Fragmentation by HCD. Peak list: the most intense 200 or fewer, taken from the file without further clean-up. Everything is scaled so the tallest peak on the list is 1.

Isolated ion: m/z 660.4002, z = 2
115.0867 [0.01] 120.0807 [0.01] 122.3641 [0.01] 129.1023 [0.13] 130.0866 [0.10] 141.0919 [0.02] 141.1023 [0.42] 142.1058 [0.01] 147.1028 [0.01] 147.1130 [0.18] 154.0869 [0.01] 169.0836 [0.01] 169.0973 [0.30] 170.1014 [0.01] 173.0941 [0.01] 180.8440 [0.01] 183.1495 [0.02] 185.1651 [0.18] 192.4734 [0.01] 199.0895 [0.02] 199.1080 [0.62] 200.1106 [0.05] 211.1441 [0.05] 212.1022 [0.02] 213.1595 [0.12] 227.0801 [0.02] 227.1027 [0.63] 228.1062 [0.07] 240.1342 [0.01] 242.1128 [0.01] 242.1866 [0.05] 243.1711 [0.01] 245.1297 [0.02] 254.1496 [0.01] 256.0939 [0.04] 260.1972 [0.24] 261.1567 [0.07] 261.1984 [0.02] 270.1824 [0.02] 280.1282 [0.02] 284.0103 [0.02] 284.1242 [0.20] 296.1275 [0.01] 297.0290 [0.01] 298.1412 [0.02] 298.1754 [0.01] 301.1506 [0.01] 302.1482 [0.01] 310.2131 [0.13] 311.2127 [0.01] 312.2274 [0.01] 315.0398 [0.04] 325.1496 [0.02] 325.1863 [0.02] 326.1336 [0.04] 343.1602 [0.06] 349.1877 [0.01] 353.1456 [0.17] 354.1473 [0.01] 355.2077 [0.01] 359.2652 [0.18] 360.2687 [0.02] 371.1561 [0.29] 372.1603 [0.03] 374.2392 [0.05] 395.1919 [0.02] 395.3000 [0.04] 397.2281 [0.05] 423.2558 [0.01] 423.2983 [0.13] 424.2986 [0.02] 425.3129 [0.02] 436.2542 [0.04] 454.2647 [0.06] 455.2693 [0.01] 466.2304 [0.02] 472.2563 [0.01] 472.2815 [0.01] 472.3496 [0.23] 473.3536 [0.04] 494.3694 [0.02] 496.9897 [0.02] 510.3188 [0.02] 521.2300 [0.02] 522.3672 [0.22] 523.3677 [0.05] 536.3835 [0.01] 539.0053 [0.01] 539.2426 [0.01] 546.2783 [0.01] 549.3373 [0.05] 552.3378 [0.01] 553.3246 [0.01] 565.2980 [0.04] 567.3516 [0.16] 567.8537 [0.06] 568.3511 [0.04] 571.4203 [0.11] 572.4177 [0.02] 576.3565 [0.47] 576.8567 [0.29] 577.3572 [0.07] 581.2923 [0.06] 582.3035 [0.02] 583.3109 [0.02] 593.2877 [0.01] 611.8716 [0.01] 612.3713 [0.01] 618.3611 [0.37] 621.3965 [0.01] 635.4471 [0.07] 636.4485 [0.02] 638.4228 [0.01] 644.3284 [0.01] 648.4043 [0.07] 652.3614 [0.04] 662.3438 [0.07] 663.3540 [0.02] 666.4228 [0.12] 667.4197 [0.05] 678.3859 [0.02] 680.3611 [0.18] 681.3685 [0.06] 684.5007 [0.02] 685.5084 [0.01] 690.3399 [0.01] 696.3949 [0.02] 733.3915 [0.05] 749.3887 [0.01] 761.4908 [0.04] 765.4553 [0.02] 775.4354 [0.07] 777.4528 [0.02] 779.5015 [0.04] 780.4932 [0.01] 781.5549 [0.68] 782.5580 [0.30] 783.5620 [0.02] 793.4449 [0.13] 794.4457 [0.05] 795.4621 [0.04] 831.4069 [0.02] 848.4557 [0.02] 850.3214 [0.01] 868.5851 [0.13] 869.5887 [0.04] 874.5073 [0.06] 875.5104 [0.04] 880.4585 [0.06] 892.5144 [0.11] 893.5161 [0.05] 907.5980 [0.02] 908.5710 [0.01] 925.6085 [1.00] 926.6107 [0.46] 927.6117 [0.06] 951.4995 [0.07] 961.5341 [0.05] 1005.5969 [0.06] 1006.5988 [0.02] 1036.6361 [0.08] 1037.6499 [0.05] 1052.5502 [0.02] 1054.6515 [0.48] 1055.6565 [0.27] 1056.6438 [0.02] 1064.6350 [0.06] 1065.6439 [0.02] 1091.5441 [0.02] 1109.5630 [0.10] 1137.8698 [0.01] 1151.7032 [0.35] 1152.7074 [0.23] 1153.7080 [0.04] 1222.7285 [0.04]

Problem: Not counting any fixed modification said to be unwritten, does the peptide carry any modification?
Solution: The answer is no.

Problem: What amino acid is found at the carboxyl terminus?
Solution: Lysine (K).

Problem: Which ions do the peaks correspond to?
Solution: y1-H2O+ 129.1023, y1-NH3+ 130.0866, a2+ 141.1023, a2+ iso1 142.1058, y1+ 147.1130, b2+ 169.0973, b2+ iso1 170.1014, int(PL-CO) 183.1495, int(LV-CO) 185.1651, int(PE-CO) 199.1080, int(PE-CO) iso1 200.1106, int(PL) 211.1441, int(LV) 213.1595, int(PE) 227.1027, int(PE) iso1 228.1062, int(GSP) 242.1128, y2-H2O+ 242.1866, y2-NH3+ 243.1711, y2+ 260.1972, y2+ iso1 261.1984, int(APE-H2O) 280.1282, int(PEG) 284.1242, int(APE) 298.1412, int(SPL) 298.1754, int(PLV) 310.2131, int(VLV) 312.2274, y3+ 359.2652, y3+ iso1 360.2687, int(PEGS) 371.1561, int(PEGS) iso1 372.1603, b4+ 395.1919, int(PLVL) 423.2983, int(PLVL) iso1 424.2986, int(LVLV) 425.3129, y4+ 472.3496, y4+ iso1 473.3536, int(PLVLV) 522.3672, int(PLVLV) iso1 523.3677, b6+ 539.2426, y11-H2O++ 567.3516, y11-H2O++ iso1 567.8537, y11-H2O++ iso2 568.3511, y5+ 571.4203, y11++ 576.3565, y11++ iso1 576.8567, y11++ iso2 577.3572, int(PEGSPL) 581.2923, y12++ 611.8716, y12++ iso1 612.3713, int(PLVLVL) 635.4471, int(PLVLVL) iso1 636.4485, y6+ 684.5007, y6+ iso1 685.5084, b8+ 749.3887, y7+ 781.5549, y7+ iso1 782.5580, y7+ iso2 783.5620, b9+ 848.4557, y8+ 868.5851, y8+ iso1 869.5887, y9-H2O+ 907.5980, y9+ 925.6085, y9+ iso1 926.6107, y9+ iso2 927.6117, b10+ 961.5341, y10-H2O+ 1036.6361, y10+ 1054.6515, y10+ iso1 1055.6565, y11+ 1151.7032, y11+ iso1 1152.7074, y11+ iso2 1153.7080

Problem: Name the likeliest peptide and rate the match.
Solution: PAPEGSPLVLVLK
Chance of being right: 99%

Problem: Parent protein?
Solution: Phosphatidylinositol 4-phosphate 5-kinase-like protein 1 (PIP5KL1, Q5T9C9), residues 231 to 243.

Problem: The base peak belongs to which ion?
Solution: m/z 925.6085 is labelled y9+, which refers to the last 9 residues (GSPLVLVLK), charge 1+.

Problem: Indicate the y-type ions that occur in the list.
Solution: y1, y2, y3, y4, y5, y6, y7, y8, y9, y10, y11 and y12.